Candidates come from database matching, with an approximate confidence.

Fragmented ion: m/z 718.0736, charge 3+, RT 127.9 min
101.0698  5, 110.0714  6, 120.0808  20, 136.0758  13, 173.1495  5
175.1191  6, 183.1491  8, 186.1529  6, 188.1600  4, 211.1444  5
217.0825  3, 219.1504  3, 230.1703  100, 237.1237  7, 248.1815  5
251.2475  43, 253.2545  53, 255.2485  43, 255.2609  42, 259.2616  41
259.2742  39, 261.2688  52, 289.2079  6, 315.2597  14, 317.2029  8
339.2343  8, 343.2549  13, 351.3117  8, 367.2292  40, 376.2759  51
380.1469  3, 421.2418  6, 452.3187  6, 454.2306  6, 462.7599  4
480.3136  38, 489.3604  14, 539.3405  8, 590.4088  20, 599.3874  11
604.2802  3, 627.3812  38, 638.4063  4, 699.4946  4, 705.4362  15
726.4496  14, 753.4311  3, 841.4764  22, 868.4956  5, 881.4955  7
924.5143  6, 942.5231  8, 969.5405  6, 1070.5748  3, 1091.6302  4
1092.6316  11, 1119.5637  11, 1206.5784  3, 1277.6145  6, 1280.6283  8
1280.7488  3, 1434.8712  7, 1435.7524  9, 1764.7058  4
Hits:
* (tmt)-HIFVDTQLTYN(deam)TIK(tmt) 99%
Modified residues: a TMT 6/10/11-plex tag on the N-terminus, deamidation on N11 and a TMT 6/10/11-plex tag on K14; Formula: C94[13C]8H160N20[15N]2O28; Monoisotopic mass: 2151.1982 Da; Error: +0.4 ppm; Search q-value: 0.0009
Peak identities:
* 376.2759 = y1
* 489.3604 = y2
* 590.4088 = y3
* 705.4362 = y4
* 868.4956 = y5
* 969.5405 = y6
* 367.2292 = b1
* 480.3136 = b2
* 627.3812 = b3
* 726.4496 = b4
* 841.4764 = b5
* 421.2418 = b5^2
* 942.5231 = b6
* 1070.5748 = b7
* 924.5143 = b6-H2O
* 462.7599 = b6-H2O^2
* 339.2343 = a1
* 452.3187 = a2
* 599.3874 = a3
* 380.1469 = internal TYN(deam)
* 101.0698 = imm. Q
* 110.0714 = imm. H
* 120.0808 = imm. F
* 136.0758 = imm. Y
* 230.1703 = intact tag

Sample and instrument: Sampled organism(s): Mytilus galloprovincialis. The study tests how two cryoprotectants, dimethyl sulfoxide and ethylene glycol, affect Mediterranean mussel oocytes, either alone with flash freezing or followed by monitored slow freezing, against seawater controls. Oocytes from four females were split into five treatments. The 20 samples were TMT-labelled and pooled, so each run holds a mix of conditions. Experimental condition: material: oocytes; multiplexed conditions: seawater control, DMSO 1.5 M, ethylene glycol 1.5 M, each cryoprotectant with flash freezing or monitored slow freezing; fraction: 6. The sample was digested using trypsin. The instrument used was LTQ Orbitrap Elite.